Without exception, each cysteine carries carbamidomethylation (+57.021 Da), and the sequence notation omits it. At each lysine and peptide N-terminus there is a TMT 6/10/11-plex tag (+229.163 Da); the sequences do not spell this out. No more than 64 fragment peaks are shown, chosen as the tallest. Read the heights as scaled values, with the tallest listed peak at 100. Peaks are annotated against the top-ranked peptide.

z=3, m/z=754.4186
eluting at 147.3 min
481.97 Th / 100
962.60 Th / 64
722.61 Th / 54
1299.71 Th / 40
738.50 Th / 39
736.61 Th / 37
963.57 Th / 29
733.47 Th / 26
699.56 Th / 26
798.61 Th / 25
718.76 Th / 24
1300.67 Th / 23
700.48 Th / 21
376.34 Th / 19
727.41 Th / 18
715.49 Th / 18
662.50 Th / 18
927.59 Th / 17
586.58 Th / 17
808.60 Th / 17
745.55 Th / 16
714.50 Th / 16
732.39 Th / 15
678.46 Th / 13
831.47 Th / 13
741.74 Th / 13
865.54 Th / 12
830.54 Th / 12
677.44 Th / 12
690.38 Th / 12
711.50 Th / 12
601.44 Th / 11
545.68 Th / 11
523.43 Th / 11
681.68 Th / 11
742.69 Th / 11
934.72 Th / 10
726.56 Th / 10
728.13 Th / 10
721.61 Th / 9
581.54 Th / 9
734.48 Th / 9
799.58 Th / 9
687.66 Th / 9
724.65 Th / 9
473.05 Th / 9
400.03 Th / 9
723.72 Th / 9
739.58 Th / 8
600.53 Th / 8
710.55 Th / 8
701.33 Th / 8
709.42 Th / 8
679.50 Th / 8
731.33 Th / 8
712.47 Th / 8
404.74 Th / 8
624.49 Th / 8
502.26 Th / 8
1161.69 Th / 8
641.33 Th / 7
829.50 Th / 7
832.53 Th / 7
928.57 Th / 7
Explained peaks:
376.34 → y1
523.43 → y2
624.49 → y3
711.50 → y4
808.60 → y5
404.74 → y5^2
865.54 → y6
962.60 → y7
481.97 → y7^2
732.39 → y11^2
831.47 → y13^2
600.53 → b4
699.56 → b5
798.61 → b6
927.59 → b7
586.58 → b9^2
1299.71 → b10
727.41 → b12^2
641.33 → b10-18^2
934.72 → b16-18^2
799.58 → b6 M+1
928.57 → b7 M+1
963.57 → y7 M+1
1300.67 → b10 M+1
Top candidate: ATVVVVEDEQPGPSTFK
Confidence: almost certain, 99%
Close rivals: nothing close
Mods: only the fixed ones | Chemical formula: C96[13C]8H167N21[15N]2O32 | Matched intensity: 48% | Cleavages seen: 12 of 16 | Protein match: SWI/SNF-related matrix-associated actin-dependent regulator of chromatin subfamily A member 1 (Smarca1, Q6PGB8) | Protein positions: 19-35 | Taxon: Mus musculus | Observed mass: 2260.234 Da | Order not shown by the fragments: A1-V4, D8-E9

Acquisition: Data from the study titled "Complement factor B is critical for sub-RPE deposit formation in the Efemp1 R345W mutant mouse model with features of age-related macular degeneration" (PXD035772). The sample was sourced from Mus musculus. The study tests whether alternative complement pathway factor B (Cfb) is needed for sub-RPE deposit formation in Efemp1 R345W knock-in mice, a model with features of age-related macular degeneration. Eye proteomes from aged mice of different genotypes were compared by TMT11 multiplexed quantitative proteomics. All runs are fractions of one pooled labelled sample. The proteins were cleaved with trypsin. Data were collected with CID fragmentation on Orbitrap Fusion Lumos. Fragment tolerance: 0.5 m/z.